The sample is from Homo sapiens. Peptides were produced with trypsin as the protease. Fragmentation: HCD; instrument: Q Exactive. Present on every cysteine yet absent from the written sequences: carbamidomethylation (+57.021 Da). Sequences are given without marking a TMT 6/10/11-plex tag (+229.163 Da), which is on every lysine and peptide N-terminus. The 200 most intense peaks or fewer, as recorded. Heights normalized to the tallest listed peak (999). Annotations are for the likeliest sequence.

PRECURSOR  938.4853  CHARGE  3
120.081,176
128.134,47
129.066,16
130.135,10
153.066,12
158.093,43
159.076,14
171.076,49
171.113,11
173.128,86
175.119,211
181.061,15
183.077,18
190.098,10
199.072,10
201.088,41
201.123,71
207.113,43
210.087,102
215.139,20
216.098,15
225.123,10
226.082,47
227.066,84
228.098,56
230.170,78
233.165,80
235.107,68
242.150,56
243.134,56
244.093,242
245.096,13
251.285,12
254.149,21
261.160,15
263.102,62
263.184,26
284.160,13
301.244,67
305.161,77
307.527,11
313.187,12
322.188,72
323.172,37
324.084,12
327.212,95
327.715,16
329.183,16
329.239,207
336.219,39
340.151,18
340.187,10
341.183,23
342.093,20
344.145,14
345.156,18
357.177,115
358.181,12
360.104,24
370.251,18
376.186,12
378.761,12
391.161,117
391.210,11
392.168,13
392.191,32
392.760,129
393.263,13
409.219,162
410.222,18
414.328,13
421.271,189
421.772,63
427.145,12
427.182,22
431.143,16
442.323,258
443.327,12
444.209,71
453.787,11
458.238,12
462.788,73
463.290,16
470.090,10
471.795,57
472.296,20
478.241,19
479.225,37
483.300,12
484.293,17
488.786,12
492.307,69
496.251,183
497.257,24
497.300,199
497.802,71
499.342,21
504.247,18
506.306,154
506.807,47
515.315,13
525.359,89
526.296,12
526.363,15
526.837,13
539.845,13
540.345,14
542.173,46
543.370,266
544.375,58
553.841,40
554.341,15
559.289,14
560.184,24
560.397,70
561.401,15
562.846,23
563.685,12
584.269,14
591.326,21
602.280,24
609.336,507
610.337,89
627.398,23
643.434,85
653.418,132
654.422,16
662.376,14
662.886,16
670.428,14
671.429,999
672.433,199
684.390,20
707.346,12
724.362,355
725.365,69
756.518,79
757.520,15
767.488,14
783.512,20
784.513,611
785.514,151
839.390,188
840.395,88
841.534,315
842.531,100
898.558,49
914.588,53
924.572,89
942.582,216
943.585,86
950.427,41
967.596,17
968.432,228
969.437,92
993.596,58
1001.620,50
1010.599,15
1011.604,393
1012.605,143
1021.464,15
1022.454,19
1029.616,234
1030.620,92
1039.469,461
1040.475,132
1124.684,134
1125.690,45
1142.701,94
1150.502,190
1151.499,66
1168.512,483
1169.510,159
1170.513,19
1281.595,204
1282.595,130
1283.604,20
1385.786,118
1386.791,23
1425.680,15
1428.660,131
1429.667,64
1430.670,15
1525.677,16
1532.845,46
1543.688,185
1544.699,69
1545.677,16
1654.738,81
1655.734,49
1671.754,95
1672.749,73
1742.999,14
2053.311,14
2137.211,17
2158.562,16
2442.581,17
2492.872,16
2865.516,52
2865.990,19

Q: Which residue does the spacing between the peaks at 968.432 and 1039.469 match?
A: Spacing 71.037 -> alanine (A), residue mass 71.037.

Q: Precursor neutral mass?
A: 2812.434 Da, i.e. (m/z − 1.00728) × 3.

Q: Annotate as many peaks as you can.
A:
120.081	immonium F
128.134	tag reporter
130.135	tag reporter
158.093	y1-NH3
159.076	int. GT
171.113	int. IG
173.128	int. SI-CO
175.119	y1
183.077	int. EA-H2O
201.088	int. EA
201.123	int. SI
207.113	int. SF-CO
215.139	int. LT
216.098	int. QD-CO
225.123	int. IE-H2O
230.170	cleaved tag
233.165	int. FI-CO
235.107	int. SF
242.150	int. QI
243.134	int. IE
244.093	int. QD
245.096	int. QD iso1
261.160	int. FI
263.102	int. DF
301.244	a1
305.161	y2-NH3
322.188	y2
329.183	int. SIQ
329.239	b1
342.093	int. EDD-H2O
344.145	int. DDL
357.177	int. IQD
358.181	int. IQD iso1
360.104	int. EDD
376.186	int. DFI
391.161	int. QDF
391.210	y3-H2O
392.168	int. QDF iso1
392.191	y3-NH3
409.219	y3
410.222	y3 iso1
414.328	a2
431.143	int. AEDD
442.323	b2
443.327	b2 iso1
444.209	int. SIQD
478.241	y4-H2O
479.225	y4-NH3
496.251	y4
497.257	y4 iso1
504.247	int. IQDF
525.359	b3-H2O
526.363	b3-H2O iso1
543.370	b3
544.375	b3 iso1
591.326	y5-H2O
609.336	y5
610.337	y5 iso1
643.434	a4
653.418	b4-H2O
654.422	b4-H2O iso1
671.429	b4
672.433	b4 iso1
724.362	y6
725.365	y6 iso1
756.518	a5
757.520	a5 iso1
767.488	b5-NH3
784.513	b5
785.514	b5 iso1
839.390	y7
840.395	y7 iso1
841.534	b6
842.531	b6 iso1
914.588	a7
924.572	b7-H2O
942.582	b7
943.585	b7 iso1
950.427	y8-H2O
968.432	y8
969.437	y8 iso1
1001.620	a8
1011.604	b8-H2O
1012.605	b8-H2O iso1
1021.464	y9-H2O
1029.616	b8
1030.620	b8 iso1
1039.469	y9
1040.475	y9 iso1
1124.684	b9-H2O
1125.690	b9-H2O iso1
1142.701	b9
1150.502	y10-H2O
1151.499	y10-H2O iso1
1168.512	y10
1169.510	y10 iso1
1170.513	y10 iso2
1281.595	y11
1282.595	y11 iso1
1283.604	y11 iso2
1385.786	b11
1386.791	b11 iso1
1428.660	y12
1429.667	y12 iso1
1430.670	y12 iso2
1525.677	y13-H2O
1532.845	b12
1543.688	y13
1544.699	y13 iso1
1671.754	y14
1672.749	y14 iso1

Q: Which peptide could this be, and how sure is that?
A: VLTQIGTSIQDFIEAEDDLSSFR
Estimated confidence: near certain
Next best: -

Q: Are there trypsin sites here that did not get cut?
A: No missed cleavages.

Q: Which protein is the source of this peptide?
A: Periostin (POSTN, Q15063), residues 229 to 251.

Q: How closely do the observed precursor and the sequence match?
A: Calc. m/z 938.4851, error +0.3 ppm.